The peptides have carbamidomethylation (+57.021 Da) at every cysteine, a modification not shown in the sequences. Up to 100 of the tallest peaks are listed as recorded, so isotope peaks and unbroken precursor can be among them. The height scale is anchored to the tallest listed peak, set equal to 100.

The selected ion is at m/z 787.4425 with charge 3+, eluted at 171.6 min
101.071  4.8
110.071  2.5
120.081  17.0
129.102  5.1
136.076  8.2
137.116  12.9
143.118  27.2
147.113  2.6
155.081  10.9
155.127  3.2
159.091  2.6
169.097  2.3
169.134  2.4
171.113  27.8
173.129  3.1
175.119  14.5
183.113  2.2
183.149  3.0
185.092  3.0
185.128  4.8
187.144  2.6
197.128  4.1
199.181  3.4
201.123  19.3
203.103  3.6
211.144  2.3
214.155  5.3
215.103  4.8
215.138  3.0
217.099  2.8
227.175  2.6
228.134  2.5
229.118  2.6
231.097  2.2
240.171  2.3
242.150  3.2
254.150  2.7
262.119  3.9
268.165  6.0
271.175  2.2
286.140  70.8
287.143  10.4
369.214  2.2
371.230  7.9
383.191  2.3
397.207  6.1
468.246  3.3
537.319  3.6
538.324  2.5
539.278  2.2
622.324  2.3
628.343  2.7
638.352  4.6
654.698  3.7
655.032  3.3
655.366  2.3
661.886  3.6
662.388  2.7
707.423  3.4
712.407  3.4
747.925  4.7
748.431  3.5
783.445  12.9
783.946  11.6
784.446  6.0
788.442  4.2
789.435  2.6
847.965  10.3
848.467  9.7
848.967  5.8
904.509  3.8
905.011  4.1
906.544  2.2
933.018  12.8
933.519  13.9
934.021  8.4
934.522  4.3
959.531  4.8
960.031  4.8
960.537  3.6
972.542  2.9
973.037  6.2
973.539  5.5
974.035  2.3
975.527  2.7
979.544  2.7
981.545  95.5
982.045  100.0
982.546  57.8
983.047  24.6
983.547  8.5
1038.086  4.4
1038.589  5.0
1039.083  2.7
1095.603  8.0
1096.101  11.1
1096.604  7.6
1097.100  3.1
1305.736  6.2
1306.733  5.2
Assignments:
ion	m/z
y1 +R	175.119
y8	906.544
y11++ +PYR	661.886
y12++ +T	712.407
y13++ +A	747.925
y14++ +A	783.445
y15++ +E	847.965
y16++ +L	904.509
y17++ +G	933.018
y18++ +P	981.545
y19++ +I	1038.086
y20++ +D	1095.603
b2 +AV	171.113
b3 +D	286.140
y2-NH3	271.175
y11-NH3	1305.736
y18-H2O++	972.542
y18-NH3++	973.037
a2	143.118
internal-PG	155.081
internal-SI-CO	173.129
internal-SI-H2O	183.113
internal-IP-CO	183.149
internal-SI	201.123
internal-IP	211.144
internal-VD	215.103
internal-DI	229.118
internal-IPG	268.165
internal-DIPG	383.191
internal-PGLE	397.207
internal-PGLEA	468.246
imm(Y)	136.076
b3 iso1	287.143
y11++ iso1	662.388
y13++ iso1	748.431
y14++ iso1	783.946
y14++ iso2	784.446
y15++ iso1	848.467
y15++ iso2	848.967
y16++ iso1	905.011
y17++ iso1	933.519
y17++ iso2	934.021
y17++ iso3	934.522
y18-NH3++ iso1	973.539
y18-NH3++ iso2	974.035
y18++ iso1	982.045
y18++ iso2	982.546
y18++ iso3	983.047
y19++ iso1	1038.589
y19++ iso2	1039.083
y20++ iso1	1096.101
y20++ iso2	1096.604
y20++ iso3	1097.100
y11-NH3 iso1	1306.733
Call: AVDIPGLEAATPYRVSIYGVIR
Estimated confidence: near certain
PTMs: none
Cleavages seen: 12 of 21
Protein match: Tenascin (TNC, P24821)
Observed mass: 2359.306 Da

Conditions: The sample under study is from Homo sapiens. Recorded for this sample: material: breast tumour tissue (FFPE) spiked with super-SILAC mix. Protease: trypsin. Fragmentation method: HCD.